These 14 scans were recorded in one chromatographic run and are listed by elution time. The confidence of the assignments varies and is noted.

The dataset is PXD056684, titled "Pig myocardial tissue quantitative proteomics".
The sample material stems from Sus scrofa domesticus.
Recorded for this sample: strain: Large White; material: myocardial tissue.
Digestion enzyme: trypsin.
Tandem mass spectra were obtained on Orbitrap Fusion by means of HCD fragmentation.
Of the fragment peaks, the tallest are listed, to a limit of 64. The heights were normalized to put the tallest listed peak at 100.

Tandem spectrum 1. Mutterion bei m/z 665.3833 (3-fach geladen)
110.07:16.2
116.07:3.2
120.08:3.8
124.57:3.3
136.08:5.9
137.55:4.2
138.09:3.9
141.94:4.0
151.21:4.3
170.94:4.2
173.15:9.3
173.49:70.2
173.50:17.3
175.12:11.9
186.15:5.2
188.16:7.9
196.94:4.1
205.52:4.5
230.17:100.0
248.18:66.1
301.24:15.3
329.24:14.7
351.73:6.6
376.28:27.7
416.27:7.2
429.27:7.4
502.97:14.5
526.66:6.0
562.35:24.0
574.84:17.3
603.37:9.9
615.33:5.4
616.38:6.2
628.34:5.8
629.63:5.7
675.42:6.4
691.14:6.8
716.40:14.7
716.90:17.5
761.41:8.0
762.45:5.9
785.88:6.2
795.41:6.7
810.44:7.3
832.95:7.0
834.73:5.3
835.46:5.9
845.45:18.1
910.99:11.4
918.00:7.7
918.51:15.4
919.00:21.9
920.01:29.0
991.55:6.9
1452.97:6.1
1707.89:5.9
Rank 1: (+229.16)-VSSINDK(+229.16)NDWK(+229.16) picked at isotope +1
Certainty: 99%
Also possible: nothing close
Molecular formula: C80[13C]12H148N19[15N]3O26
Intensity explained: 36%
Neutral mass: 1993.128 Da (M+1 peak)
Assigned peaks: {"376.28": "y1", "562.35": "y2", "574.84": "y5 2+", "832.95": "y10 2+", "329.24": "b1", "416.27": "b2", "616.38": "b4", "845.45": "b6", "716.40": "b9 2+", "301.24": "a1", "230.17": "tag ion", "716.90": "b9 2+ iso1"}

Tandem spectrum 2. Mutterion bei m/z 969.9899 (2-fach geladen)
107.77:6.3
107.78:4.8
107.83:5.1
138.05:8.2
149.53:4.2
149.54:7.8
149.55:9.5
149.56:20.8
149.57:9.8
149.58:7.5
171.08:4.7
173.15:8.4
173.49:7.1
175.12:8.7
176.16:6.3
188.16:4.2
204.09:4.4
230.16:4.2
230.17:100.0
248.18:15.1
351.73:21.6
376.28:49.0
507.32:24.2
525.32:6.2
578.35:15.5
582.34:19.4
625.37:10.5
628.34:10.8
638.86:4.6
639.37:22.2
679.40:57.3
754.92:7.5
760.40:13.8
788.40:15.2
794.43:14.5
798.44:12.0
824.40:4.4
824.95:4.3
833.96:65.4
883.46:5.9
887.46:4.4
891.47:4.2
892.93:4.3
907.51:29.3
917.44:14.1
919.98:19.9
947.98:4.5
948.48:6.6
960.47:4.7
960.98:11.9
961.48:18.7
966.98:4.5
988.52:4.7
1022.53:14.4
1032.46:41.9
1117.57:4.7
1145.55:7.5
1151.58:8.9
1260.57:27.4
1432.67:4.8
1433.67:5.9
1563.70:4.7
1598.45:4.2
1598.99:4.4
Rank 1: (+229.16)-GDASK(+100.02)EDIDTAMK(+229.16)
Certainty: 90%
Also possible: nothing close
Molecular formula: C75[13C]8H137N17[15N]2O31S
Intensity explained: 54%
Protein match: Hydroxyacyl-coenzyme A dehydrogenase, mitochondrial (HADH, P00348)
Neutral mass: 1937.965 Da
Assigned peaks: {"376.28": "y1", "507.32": "y2", "578.35": "y3", "679.40": "y4", "794.43": "y5", "907.51": "y6", "1022.53": "y7", "1151.58": "y8", "788.40": "b5", "917.44": "b6", "1032.46": "b7", "1145.55": "b8", "1260.57": "b9", "1432.67": "b11", "1563.70": "b12", "760.40": "a5", "960.98": "p-H2O 2+", "961.48": "p-NH3 2+", "230.17": "tag ion", "1433.67": "b11 iso1"}

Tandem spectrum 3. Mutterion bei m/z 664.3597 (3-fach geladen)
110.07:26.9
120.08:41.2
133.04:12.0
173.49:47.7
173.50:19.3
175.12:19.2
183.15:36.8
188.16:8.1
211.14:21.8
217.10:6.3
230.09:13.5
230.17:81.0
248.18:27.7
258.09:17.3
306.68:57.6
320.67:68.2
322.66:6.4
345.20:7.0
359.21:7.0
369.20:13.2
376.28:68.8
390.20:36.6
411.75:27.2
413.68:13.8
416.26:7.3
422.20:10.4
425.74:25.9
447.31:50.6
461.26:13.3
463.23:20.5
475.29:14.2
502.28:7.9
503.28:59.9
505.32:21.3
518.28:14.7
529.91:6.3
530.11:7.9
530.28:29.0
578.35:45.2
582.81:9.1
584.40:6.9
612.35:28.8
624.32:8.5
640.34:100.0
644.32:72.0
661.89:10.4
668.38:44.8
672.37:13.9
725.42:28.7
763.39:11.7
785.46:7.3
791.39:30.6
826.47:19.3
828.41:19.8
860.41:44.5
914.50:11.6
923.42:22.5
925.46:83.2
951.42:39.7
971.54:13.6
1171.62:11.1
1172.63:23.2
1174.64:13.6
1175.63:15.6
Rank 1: (+229.16)-C(+57.02)LHPLANETFMAK(+229.16) picked at isotope +1
Certainty: 99%
Also possible: nothing close
Molecular formula: C83[13C]8H146N20[15N]2O23S2
Intensity explained: 48%
Neutral mass: 1990.057 Da (M+1 peak)
Assigned peaks: {"376.28": "y1", "447.31": "y2", "578.35": "y3", "725.42": "y4", "826.47": "y5", "390.20": "b1", "503.28": "b2", "640.34": "b3", "320.67": "b3 2+", "369.20": "b4 2+", "425.74": "b5 2+", "461.26": "b6 2+", "518.28": "b7 2+", "582.81": "b8 2+", "624.32": "b9-H2O 2+", "475.29": "a2", "612.35": "a3", "183.15": "internal PL-CO", "211.14": "internal PL", "110.07": "imm H", "120.08": "imm F", "133.04": "imm C(cam)", "230.17": "tag ion"}

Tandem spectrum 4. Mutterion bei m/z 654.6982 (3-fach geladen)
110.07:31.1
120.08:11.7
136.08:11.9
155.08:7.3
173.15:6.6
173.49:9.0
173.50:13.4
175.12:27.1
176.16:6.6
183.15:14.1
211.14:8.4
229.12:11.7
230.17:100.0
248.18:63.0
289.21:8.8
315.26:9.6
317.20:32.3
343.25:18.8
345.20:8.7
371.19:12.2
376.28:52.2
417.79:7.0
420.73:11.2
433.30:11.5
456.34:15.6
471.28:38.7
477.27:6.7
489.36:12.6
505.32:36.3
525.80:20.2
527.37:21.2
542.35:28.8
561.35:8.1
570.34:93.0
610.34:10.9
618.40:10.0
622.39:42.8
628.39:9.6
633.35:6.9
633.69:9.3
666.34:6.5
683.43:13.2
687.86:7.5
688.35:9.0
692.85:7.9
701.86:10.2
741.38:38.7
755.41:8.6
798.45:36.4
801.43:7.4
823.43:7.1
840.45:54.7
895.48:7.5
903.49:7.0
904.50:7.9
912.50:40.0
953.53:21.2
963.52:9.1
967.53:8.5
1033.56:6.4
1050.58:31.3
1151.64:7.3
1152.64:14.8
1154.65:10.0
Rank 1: (+229.16)-SPGVIDNPLVMH(+57.02)QLR
Certainty: 70%
Also possible: anything else, probability 30%
Neutral mass: 1961.073 Da
Assigned peaks: {"175.12": "y1", "610.34": "y4", "741.38": "y5", "371.19": "y5 2+", "840.45": "y6", "420.73": "y6 2+", "953.53": "y7", "477.27": "y7 2+", "1050.58": "y8", "525.80": "y8 2+", "317.20": "b1", "471.28": "b3", "570.34": "b4", "683.43": "b5", "798.45": "b6", "912.50": "b7", "823.43": "y6-NH3", "1033.56": "y8-NH3", "895.48": "b7-NH3", "289.21": "a1", "542.35": "a4", "155.08": "internal PG", "183.15": "internal PL-CO", "211.14": "internal PL", "229.12": "internal ID", "110.07": "imm H", "230.17": "tag ion"}

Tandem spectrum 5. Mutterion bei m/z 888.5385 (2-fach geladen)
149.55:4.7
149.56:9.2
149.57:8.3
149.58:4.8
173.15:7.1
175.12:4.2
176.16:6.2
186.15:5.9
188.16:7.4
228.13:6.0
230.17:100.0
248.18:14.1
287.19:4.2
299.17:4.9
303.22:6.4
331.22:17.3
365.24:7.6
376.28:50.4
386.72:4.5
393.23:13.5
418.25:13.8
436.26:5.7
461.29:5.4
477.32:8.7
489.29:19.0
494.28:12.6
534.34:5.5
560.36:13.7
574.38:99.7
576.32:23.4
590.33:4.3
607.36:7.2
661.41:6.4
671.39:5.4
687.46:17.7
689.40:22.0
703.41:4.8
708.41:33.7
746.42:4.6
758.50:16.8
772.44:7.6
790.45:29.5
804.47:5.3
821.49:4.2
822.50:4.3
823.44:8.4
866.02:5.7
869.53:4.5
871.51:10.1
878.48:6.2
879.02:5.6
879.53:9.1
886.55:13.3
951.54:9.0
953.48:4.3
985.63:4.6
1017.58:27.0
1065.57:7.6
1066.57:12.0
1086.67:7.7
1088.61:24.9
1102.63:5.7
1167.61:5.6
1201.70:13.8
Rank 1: (+229.16)-TSASLTVQALPTK(+229.16) picked at isotope +1
Certainty: 99%
Also possible: nothing close
Molecular formula: C73[13C]8H141N17[15N]2O24
Intensity explained: 67%
Neutral mass: 1775.062 Da (M+1 peak)
Assigned peaks: {"376.28": "y1", "477.32": "y2", "574.38": "y3", "687.46": "y4", "758.50": "y5", "886.55": "y6", "985.63": "y7", "1086.67": "y8", "331.22": "b1", "418.25": "b2", "489.29": "b3", "576.32": "b4", "689.40": "b5", "790.45": "b6", "1017.58": "b8", "1088.61": "b9", "1201.70": "b10", "869.53": "y6-NH3", "671.39": "b5-H2O", "772.44": "b6-H2O", "871.51": "b7-H2O", "303.22": "a1", "461.29": "a3", "661.41": "a5", "879.53": "p-NH3 2+", "228.13": "internal VQ", "299.17": "internal VQA", "230.17": "tag ion"}

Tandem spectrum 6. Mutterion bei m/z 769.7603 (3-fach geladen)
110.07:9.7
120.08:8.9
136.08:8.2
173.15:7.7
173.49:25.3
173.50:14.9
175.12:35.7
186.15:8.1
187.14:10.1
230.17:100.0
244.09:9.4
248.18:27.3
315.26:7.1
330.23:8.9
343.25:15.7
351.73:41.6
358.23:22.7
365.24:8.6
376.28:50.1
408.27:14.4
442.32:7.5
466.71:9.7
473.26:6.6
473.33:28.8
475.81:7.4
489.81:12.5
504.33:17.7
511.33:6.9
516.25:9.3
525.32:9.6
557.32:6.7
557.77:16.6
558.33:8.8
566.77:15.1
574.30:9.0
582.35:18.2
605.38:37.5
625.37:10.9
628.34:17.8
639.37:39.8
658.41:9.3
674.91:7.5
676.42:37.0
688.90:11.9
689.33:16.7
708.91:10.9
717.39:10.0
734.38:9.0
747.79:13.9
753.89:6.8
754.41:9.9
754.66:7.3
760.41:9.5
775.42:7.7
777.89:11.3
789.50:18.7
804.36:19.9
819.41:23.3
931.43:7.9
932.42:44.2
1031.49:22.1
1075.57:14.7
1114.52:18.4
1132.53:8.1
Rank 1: (+229.16)-LVSMDDEGK(+229.16)IHSITFR picked at isotope +1
Certainty: 70%
Also possible: anything else, probability 30%
Neutral mass: 2306.259 Da (M+1 peak)
Assigned peaks: {"175.12": "y1", "760.41": "y6", "708.91": "y10 2+", "343.25": "b1", "442.32": "b2", "775.42": "b5", "717.39": "b9 2+", "315.26": "a1", "110.07": "imm H", "120.08": "imm F", "230.17": "tag ion"}

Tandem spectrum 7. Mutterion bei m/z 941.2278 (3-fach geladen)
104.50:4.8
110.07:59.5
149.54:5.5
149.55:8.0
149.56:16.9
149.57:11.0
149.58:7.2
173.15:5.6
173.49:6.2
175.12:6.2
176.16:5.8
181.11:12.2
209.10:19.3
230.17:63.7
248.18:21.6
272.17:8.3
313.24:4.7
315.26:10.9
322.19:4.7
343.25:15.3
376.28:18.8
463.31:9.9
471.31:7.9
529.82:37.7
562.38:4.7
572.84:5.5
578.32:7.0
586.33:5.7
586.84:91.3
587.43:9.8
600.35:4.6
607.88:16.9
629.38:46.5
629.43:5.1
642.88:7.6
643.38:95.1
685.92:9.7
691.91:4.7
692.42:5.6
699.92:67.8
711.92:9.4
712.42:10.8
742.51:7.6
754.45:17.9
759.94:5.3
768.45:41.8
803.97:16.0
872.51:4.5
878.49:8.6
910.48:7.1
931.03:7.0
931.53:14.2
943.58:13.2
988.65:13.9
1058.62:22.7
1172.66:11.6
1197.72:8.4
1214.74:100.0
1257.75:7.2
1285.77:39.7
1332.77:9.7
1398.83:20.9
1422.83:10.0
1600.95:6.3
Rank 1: (+229.16)-K(+229.16)LNEDNLLHAPEFVIK(+229.16)PR picked at isotope +1
Certainty: 99%
Also possible: nothing close
Molecular formula: C121[13C]12H217N30[15N]3O33
Intensity explained: 70%
Neutral mass: 2820.662 Da (M+1 peak)
Assigned peaks: {"175.12": "y1", "272.17": "y2", "629.43": "y3", "742.51": "y4", "988.65": "y6", "1214.74": "y8", "607.88": "y8 2+", "1422.83": "y10", "711.92": "y10 2+", "587.43": "b1", "1058.62": "b5", "529.82": "b5 2+", "1172.66": "b6", "586.84": "b6 2+", "643.38": "b7 2+", "1398.83": "b8", "699.92": "b8 2+", "768.45": "b9 2+", "803.97": "b10 2+", "1197.72": "y8-NH3", "931.03": "y14-NH3 2+", "578.32": "b6-NH3 2+", "759.94": "b9-NH3 2+", "181.11": "internal HA-CO", "209.10": "internal HA", "322.19": "internal LHA", "943.58": "internal PEFVIK(+229.16)", "110.07": "imm H", "230.17": "tag ion", "712.42": "y10 2+ iso1", "931.53": "y14-NH3 2+ iso1"}

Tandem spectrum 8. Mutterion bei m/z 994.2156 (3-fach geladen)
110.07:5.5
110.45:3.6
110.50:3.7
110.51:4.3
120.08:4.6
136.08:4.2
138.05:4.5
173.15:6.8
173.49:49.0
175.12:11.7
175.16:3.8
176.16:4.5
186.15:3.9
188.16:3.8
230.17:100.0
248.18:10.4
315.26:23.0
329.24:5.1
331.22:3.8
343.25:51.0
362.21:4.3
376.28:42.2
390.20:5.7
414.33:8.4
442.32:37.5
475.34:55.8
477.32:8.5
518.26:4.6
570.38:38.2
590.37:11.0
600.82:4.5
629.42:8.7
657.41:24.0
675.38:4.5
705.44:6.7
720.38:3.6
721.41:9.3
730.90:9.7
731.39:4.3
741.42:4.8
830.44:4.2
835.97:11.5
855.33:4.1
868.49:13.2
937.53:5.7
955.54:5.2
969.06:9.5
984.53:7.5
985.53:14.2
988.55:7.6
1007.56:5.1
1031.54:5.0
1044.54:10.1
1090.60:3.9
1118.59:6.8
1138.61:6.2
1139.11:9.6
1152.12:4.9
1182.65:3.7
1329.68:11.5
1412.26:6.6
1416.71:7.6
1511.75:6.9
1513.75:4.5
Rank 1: (+229.16)-C(+57.02)QVNVVDRPGPPVGPVIFDEVTK(+229.16)
Certainty: 80%
Also possible: anything else, probability 20%
Neutral mass: 2979.625 Da
Assigned peaks: {"376.28": "y1", "477.32": "y2", "705.44": "y4", "969.06": "y16 2+", "1182.65": "y20 2+", "390.20": "b1", "518.26": "b2", "830.44": "b5", "1044.54": "b7", "600.82": "b8 2+", "1007.56": "b17 2+", "1138.61": "b19 2+", "362.21": "a1", "988.55": "p-NH3 3+", "120.08": "imm F", "230.17": "tag ion", "1139.11": "b19 2+ iso1"}

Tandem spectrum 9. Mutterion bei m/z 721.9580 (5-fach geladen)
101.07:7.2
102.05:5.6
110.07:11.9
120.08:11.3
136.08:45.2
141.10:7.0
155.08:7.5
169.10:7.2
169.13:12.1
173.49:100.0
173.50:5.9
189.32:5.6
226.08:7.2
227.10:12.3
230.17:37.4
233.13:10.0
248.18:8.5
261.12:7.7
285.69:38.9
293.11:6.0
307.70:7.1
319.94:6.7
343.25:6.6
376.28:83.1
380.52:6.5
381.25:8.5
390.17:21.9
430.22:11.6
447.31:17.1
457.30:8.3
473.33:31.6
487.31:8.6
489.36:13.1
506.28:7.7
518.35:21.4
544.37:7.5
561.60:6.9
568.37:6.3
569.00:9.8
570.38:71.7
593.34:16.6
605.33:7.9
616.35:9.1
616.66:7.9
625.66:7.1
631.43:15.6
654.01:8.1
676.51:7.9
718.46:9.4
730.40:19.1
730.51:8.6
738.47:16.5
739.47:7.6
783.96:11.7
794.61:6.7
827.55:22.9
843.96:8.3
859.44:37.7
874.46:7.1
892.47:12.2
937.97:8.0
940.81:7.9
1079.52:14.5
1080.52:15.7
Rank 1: (+229.16)-VSAENEYGVGEPYEMPEPMVATEQPAPPK(+229.16) picked at isotope +1
Certainty: 90%
Also possible: nothing close
Molecular formula: C154[13C]8H248N34[15N]2O52S2
Intensity explained: 46%
Neutral mass: 3604.754 Da (M+1 peak)
Assigned peaks: {"376.28": "y1", "473.33": "y2", "570.38": "y3", "285.69": "y3 2+", "738.47": "y5", "487.31": "b3", "616.35": "b4", "730.40": "b5", "859.44": "b6", "1079.52": "b8", "390.17": "internal EPY", "101.07": "imm Q", "102.05": "imm E", "136.08": "imm Y", "230.17": "tag ion", "1080.52": "b8 iso1"}

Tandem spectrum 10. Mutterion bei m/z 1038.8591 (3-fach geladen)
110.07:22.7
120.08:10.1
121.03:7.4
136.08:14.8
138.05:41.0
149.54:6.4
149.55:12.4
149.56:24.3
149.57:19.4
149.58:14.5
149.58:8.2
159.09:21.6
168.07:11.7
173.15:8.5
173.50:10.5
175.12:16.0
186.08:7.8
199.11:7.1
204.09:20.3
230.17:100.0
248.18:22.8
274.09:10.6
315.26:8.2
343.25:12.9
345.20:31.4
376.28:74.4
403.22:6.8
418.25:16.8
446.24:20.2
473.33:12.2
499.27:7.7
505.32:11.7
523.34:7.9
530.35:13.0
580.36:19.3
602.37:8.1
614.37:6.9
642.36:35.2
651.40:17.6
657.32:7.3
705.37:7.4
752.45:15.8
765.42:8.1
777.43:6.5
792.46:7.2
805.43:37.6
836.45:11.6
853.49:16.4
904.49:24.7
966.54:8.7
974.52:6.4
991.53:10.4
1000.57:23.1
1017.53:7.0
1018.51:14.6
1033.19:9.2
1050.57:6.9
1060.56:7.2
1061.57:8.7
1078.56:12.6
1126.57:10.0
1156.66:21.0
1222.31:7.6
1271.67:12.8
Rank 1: (+229.16)-DTPVYVSSPTWENHN(+0.98)GVFTTAGFK(+229.16) picked at isotope +1
Certainty: 90%
Also possible: nothing close
Molecular formula: C137[13C]8H211N31[15N]2O43
Intensity explained: 60%
Neutral mass: 3113.555 Da (M+1 peak)
Assigned peaks: {"376.28": "y1", "523.34": "y2", "580.36": "y3", "651.40": "y4", "752.45": "y5", "853.49": "y6", "1000.57": "y7", "1156.66": "y9", "1271.67": "y10", "1018.51": "y16 2+", "345.20": "b1", "446.24": "b2", "642.36": "b4", "805.43": "b5", "904.49": "b6", "991.53": "b7", "1078.56": "b8", "1060.56": "b8-H2O", "418.25": "a2", "614.37": "a4", "777.43": "a5", "1050.57": "a8", "199.11": "internal TP", "110.07": "imm H", "120.08": "imm F", "136.08": "imm Y", "159.09": "imm W", "230.17": "tag ion", "1061.57": "b8-H2O iso1"}

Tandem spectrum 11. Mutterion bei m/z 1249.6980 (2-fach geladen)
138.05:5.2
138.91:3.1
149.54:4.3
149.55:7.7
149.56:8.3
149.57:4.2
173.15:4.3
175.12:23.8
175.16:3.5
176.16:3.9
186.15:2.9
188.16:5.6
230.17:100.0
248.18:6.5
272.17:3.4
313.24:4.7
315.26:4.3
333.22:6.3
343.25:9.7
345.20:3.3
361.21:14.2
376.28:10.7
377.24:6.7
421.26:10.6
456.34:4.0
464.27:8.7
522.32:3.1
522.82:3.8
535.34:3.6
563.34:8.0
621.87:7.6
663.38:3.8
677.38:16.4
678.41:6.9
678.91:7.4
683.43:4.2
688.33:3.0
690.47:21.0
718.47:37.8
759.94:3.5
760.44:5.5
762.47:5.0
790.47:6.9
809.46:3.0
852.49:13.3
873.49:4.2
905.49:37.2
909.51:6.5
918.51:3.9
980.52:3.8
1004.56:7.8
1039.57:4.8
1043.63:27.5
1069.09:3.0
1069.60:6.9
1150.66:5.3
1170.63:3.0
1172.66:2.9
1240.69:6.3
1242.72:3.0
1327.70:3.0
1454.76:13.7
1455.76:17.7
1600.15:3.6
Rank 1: (+229.16)-MK(+229.16)PLDGAALYTGSALEFVR picked at isotope +1
Certainty: 99%
Also possible: nothing close
Molecular formula: C108[13C]8H187N25[15N]2O31S
Intensity explained: 55%
Neutral mass: 2497.381 Da (M+1 peak)
Assigned peaks: {"175.12": "y1", "421.26": "y3", "663.38": "y5", "1454.76": "y14", "1069.09": "y18 2+", "361.21": "b1", "718.47": "b2", "1043.63": "b5", "1242.72": "b8", "678.41": "b9 2+", "759.94": "b10 2+", "873.49": "b13-H2O 2+", "333.22": "a1", "690.47": "a2", "1240.69": "p-NH3 2+", "683.43": "internal K(+229.16)PLD", "230.17": "tag ion", "678.91": "b9 2+ iso1", "760.44": "b10 2+ iso1", "1069.60": "y18 2+ iso1", "1455.76": "y14 iso1"}

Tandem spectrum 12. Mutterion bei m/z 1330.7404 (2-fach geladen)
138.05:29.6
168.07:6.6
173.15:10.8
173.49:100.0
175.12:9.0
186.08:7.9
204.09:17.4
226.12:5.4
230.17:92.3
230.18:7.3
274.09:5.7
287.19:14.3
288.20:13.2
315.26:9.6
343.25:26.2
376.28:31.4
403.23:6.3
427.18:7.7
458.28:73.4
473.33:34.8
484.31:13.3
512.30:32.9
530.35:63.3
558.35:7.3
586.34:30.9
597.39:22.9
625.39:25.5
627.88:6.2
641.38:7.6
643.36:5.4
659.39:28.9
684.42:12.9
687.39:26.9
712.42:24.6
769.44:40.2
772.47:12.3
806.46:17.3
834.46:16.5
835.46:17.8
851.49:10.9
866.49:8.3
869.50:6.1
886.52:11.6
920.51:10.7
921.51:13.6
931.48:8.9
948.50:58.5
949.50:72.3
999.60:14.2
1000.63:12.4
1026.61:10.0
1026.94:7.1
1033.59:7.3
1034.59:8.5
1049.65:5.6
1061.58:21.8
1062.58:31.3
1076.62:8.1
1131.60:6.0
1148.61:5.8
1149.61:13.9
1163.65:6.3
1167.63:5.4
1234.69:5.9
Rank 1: (+229.16)-GPQLSGPPISAPDVDLNLEGPK(+229.16) picked at isotope +1
Certainty: 99%
Also possible: nothing close
Molecular formula: C113[13C]8H197N27[15N]2O37
Intensity explained: 41%
Neutral mass: 2659.466 Da (M+1 peak)
Assigned peaks: {"376.28": "y1", "473.33": "y2", "530.35": "y3", "659.39": "y4", "772.47": "y5", "886.52": "y6", "999.60": "y7", "287.19": "b1", "512.30": "b3", "625.39": "b4", "712.42": "b5", "769.44": "b6", "866.49": "b7", "1076.62": "b9", "1163.65": "b10", "1234.69": "b11", "641.38": "y4-H2O", "869.50": "y6-NH3", "484.31": "a3", "597.39": "a4", "684.42": "a5", "427.18": "internal PDVD", "230.17": "tag ion"}

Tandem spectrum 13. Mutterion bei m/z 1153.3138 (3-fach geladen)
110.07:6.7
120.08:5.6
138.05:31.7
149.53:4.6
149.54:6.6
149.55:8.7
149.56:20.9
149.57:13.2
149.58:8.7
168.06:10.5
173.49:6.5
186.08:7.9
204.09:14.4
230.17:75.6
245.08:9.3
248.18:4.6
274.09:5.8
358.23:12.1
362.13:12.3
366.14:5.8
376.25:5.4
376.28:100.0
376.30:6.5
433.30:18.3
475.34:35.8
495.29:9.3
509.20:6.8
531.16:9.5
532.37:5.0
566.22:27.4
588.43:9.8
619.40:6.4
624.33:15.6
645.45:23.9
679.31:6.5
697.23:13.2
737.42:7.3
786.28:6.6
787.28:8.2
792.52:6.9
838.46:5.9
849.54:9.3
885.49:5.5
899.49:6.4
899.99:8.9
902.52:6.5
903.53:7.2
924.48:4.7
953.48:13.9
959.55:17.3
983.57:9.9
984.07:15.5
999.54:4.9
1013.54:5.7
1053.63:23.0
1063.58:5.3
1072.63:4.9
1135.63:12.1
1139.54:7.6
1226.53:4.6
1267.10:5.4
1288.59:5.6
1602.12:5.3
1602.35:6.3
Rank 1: (+229.16)-QHEITDGEITSK(+229.16)PMVLFLGPWSVGK(+229.16) picked at isotope +1
Certainty: 99%
Also possible: nothing close
Molecular formula: C150[13C]12H257N34[15N]3O43S
Intensity explained: 44%
Protein match: Sarcalumenin (SRL, F1RK48)
Neutral mass: 3456.920 Da (M+1 peak)
Assigned peaks: {"376.28": "y1", "433.30": "y2", "532.37": "y3", "619.40": "y4", "902.52": "y6", "959.55": "y7", "1072.63": "y8", "358.23": "b1", "495.29": "b2", "624.33": "b3", "737.42": "b4", "838.46": "b5", "953.48": "b6", "1139.54": "b8", "899.49": "b12 2+", "1013.54": "b14 2+", "885.49": "y6-NH3", "110.07": "imm H", "120.08": "imm F", "230.17": "tag ion", "899.99": "b12 2+ iso1", "903.53": "y6 iso1"}

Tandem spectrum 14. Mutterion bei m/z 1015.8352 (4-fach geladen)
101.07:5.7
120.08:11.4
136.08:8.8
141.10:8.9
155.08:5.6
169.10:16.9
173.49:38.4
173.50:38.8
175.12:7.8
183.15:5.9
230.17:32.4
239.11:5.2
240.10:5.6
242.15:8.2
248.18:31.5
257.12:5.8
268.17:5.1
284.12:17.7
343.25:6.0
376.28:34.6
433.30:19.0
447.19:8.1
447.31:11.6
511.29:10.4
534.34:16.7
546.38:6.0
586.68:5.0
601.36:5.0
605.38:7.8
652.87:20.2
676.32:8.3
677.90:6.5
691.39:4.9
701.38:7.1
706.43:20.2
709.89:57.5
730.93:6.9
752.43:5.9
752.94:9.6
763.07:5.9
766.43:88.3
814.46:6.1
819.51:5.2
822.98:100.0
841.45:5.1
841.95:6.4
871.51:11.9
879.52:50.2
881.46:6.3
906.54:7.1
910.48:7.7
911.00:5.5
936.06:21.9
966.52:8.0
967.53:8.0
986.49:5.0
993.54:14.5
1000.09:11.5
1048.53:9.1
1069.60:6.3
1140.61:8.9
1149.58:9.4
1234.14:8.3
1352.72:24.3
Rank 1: (+229.16)-K(+229.16)FQVNNDNLLLLQQISLPAVPGEYSITATGK(+229.16) picked at isotope +1
Certainty: 98%
Also possible: nothing close
Molecular formula: C176[13C]12H307N42[15N]3O53
Intensity explained: 65%
Neutral mass: 4059.312 Da (M+1 peak)
Assigned peaks: {"376.28": "y1", "433.30": "y2", "534.34": "y3", "605.38": "y4", "706.43": "y5", "819.51": "y6", "906.54": "y7", "1069.60": "y8", "1352.72": "y11", "652.87": "b7 2+", "709.89": "b8 2+", "766.43": "b9 2+", "822.98": "b10 2+", "879.52": "b11 2+", "936.06": "b12 2+", "1000.09": "b13 2+", "701.38": "b8-NH3 2+", "814.46": "b10-NH3 2+", "141.10": "internal PA-CO", "155.08": "internal PG", "169.10": "internal PA", "242.15": "internal LQ", "257.12": "internal QQ", "268.17": "internal PAV", "284.12": "internal PGE", "447.19": "internal PGEY", "101.07": "imm Q", "120.08": "imm F", "136.08": "imm Y", "230.17": "tag ion"}